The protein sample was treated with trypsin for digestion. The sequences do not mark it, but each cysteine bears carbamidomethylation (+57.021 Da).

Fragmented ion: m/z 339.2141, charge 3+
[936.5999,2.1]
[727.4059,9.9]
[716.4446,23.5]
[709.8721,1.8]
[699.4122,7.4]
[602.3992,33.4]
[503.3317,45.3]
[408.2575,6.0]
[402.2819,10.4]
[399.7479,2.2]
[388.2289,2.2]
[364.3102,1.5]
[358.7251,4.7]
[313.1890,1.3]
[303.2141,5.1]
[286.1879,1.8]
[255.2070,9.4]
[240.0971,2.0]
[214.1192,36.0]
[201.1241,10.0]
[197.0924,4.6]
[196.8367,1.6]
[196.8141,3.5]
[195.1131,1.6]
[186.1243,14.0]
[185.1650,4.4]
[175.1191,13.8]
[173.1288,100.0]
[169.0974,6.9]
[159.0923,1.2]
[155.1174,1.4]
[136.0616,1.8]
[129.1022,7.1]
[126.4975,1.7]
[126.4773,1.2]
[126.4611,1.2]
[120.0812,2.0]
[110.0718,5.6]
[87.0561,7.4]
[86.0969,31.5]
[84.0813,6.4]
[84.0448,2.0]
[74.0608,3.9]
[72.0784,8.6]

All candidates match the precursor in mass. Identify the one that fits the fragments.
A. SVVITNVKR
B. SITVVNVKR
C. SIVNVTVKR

C; SIVNVTVKR. Matched ions (b and y): 3 for A, 5 for B and 9 for C.

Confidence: 0.99
Matched peaks: 175.1191 [y1], 303.2141 [y2], 402.2819 [y3], 503.3317 [y4], 602.3992 [y5], 716.4446 [y6], 358.7251 [y6^2], 408.2575 [y7^2], 201.1241 [b2], 286.1879 [y2-NH3], 699.4122 [y6-NH3], 399.7479 [y7-NH3^2], 173.1288 [a2], 186.1243 [int VN-CO], 214.1192 [int VN], 313.1890 [int VNV], 74.0608 [Imm-T], 84.0813 [Imm-K-NH3], 86.0969 [Imm-L/I], 87.0561 [Imm-N]